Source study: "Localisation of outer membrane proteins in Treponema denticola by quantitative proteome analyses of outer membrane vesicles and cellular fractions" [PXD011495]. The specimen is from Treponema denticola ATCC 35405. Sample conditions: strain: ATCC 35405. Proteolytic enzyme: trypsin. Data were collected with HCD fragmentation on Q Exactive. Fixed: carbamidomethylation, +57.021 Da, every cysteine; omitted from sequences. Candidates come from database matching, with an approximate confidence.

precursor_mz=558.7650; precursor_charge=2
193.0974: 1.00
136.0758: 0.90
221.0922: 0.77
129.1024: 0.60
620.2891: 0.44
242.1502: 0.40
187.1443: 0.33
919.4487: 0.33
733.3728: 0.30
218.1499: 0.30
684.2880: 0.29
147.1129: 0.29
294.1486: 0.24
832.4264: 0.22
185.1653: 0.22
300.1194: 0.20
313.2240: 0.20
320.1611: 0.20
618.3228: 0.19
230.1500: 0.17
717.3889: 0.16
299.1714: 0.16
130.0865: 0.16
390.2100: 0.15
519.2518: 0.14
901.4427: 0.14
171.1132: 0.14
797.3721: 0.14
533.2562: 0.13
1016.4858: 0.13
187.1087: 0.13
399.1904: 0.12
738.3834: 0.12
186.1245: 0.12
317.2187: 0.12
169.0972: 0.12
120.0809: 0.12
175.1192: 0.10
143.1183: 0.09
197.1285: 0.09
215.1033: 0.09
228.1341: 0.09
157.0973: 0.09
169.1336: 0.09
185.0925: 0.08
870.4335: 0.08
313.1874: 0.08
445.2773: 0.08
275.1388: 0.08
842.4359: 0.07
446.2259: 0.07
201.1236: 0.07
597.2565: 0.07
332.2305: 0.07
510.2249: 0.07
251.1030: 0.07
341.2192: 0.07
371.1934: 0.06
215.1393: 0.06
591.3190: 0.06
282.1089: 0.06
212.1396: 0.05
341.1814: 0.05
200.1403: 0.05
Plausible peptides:
* GYVISSSEM[+15.9949]K, probability 99%
PTMs: oxidation on M9
Elemental formula: C47H77N11O18S
Monoisotopic mass: 1115.5169 Da
Intensity explained: 50%
Protein: Lipoprotein, putative (TDE_0951, Q73P48)
Residues: 269-278
Measured neutral mass: 1115.515 Da
Fragment matches:
193.0974: 1.00 <a2>
136.0758: 0.90 <immonium Y>
221.0922: 0.77 <b2>
129.1024: 0.60 <y1-18>
620.2891: 0.44 <y6-64>
242.1502: 0.40 <unassigned>
187.1443: 0.33 <unassigned>
919.4487: 0.33 <unassigned>
733.3728: 0.30 <y7-64>
218.1499: 0.30 <unassigned>
684.2880: 0.29 <y6>
147.1129: 0.29 <y1>
294.1486: 0.24 <y2>
832.4264: 0.22 <unassigned>
185.1653: 0.22 <unassigned>
300.1194: 0.20 <unassigned>
313.2240: 0.20 <unassigned>
320.1611: 0.20 <b3>
618.3228: 0.19 <unassigned>
230.1500: 0.17 <y2-64>
717.3889: 0.16 <unassigned>
299.1714: 0.16 <unassigned>
130.0865: 0.16 <y1-17>
390.2100: 0.15 <unassigned>
519.2518: 0.14 <unassigned>
901.4427: 0.14 <unassigned>
171.1132: 0.14 <unassigned>
797.3721: 0.14 <y7>
533.2562: 0.13 <y5-64>
1016.4858: 0.13 <unassigned>
187.1087: 0.13 <unassigned>
399.1904: 0.12 <y7^2>
738.3834: 0.12 <unassigned>
186.1245: 0.12 <unassigned>
317.2187: 0.12 <unassigned>
169.0972: 0.12 <unassigned>
120.0809: 0.12 <unassigned>
175.1192: 0.10 <unassigned>
143.1183: 0.09 <unassigned>
197.1285: 0.09 <unassigned>
215.1033: 0.09 <unassigned>
228.1341: 0.09 <unassigned>
157.0973: 0.09 <unassigned>
169.1336: 0.09 <unassigned>
185.0925: 0.08 <unassigned>
870.4335: 0.08 <unassigned>
313.1874: 0.08 <unassigned>
445.2773: 0.08 <unassigned>
275.1388: 0.08 <unassigned>
842.4359: 0.07 <unassigned>
446.2259: 0.07 <y4-64>
201.1236: 0.07 <unassigned>
597.2565: 0.07 <y5>
332.2305: 0.07 <unassigned>
510.2249: 0.07 <y4>
251.1030: 0.07 <unassigned>
341.2192: 0.07 <unassigned>
371.1934: 0.06 <unassigned>
215.1393: 0.06 <unassigned>
591.3190: 0.06 <unassigned>
282.1089: 0.06 <unassigned>
212.1396: 0.05 <unassigned>
341.1814: 0.05 <unassigned>
200.1403: 0.05 <unassigned>